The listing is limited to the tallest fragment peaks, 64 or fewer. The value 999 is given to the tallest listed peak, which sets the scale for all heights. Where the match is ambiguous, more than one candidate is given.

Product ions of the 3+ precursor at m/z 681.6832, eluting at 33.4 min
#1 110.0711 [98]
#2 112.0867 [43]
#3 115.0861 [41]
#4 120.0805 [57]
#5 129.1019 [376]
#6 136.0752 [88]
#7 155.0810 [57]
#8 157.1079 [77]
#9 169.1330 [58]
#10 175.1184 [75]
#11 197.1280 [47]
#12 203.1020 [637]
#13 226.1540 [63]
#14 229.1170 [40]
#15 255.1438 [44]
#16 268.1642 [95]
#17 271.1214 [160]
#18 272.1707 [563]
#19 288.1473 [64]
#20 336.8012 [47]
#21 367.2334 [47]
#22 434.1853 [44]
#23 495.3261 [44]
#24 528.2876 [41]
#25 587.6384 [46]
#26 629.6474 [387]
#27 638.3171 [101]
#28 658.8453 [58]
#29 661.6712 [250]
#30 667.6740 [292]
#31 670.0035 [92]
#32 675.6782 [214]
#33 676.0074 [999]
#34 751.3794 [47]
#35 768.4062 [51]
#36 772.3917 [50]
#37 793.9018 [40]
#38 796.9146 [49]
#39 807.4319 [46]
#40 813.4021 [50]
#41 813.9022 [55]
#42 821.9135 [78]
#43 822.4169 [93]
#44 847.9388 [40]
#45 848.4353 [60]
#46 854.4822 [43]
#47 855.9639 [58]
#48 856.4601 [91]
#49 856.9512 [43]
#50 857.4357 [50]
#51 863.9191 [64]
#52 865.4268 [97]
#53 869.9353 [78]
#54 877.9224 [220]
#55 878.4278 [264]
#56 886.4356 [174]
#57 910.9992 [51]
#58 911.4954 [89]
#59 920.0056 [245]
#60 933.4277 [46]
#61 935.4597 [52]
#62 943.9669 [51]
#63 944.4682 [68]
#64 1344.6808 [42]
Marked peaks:
175.1184,y1 +R
272.1707,y2 +P
768.4062,y7
796.9146,y14++
288.1473,b2 +MR
933.4277,b7
638.3171,b10++ +VSR
821.9135,b14++
886.4356,b15++ +E
157.1079,y1-H2O
255.1438,y2-NH3
751.3794,y7-NH3
869.9353,y15-NH3++
271.1214,b2-NH3
434.1853,b3-NH3
813.4021,b14-NH3++
877.9224,b15-NH3++
675.6782,precursor-H2O+++
676.0074,precursor-NH3+++
155.0810,int(PG)
112.0867,imm R-NH3
120.0805,imm F
136.0752,imm Y
813.9022,b14-NH3++ iso1
822.4169,b14++ iso1
878.4278,b15-NH3++ iso1
Top candidate: MRYFFTSVSRPGRGEPR
Est. probability: 0.90
Mass error: +0.5 ppm; Bonds covered: 7 of 16; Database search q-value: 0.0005; Source protein: HLA class I histocompatibility antigen, A alpha chain (HLA-A, P04439); Species: Homo sapiens; Order taken from the database: M1-R2, F4-S7, V8-R10, P11-G14

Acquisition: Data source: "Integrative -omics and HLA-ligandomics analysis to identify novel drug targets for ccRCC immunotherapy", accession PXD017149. The sample under study is from Homo sapiens. Sample conditions: material: tumor tissue; clinical group: clear cell renal cell carcinoma; extract: HLA class II peptides (Tü39 and L243 immunoprecipitation). Digestion enzyme: none used. Mass spectrometer: LTQ Orbitrap. Fragmentation method: HCD.